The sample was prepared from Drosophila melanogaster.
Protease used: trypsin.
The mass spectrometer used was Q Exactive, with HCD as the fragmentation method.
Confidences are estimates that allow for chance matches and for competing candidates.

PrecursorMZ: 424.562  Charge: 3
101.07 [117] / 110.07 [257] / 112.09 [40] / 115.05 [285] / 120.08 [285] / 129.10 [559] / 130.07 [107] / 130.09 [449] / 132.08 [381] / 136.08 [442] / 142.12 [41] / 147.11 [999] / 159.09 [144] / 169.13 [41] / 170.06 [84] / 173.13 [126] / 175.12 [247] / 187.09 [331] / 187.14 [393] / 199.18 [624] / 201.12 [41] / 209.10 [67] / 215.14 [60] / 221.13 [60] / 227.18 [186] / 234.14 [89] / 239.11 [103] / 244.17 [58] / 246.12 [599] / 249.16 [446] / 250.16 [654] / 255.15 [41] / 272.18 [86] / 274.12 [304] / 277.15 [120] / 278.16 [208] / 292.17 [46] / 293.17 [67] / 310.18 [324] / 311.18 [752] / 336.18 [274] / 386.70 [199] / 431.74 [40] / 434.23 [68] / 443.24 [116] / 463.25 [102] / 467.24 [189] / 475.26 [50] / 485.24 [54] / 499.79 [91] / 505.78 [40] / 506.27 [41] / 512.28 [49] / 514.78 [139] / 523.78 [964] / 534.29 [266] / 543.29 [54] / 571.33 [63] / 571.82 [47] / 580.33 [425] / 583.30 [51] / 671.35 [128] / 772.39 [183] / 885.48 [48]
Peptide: SWILTHATQSK, near certain
Modifications: none
Formula: C57H90N16O17
Monoisotopic mass: 1270.6670 Da
Intensity explained: 36%
Bond coverage: 8 of 10
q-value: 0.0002
Species: Drosophila melanogaster
Measured neutral mass: 1270.664 Da
Fragment annotation: 147.11 (y1); 246.12 (a2); 129.10 (y1-H2O); 130.09 (y1-NH3); 274.12 (b2); 336.18 (y6++); 534.29 (y5); 110.07 (imm H); 386.70 (y7++); 772.39 (y7); 159.09 (imm W); 671.35 (y6); 101.07 (imm Q); 443.24 (y8++); 463.25 (y4); 499.79 (y9++); 234.14 (y2); 434.23 (y8-H2O++); 885.48 (y8)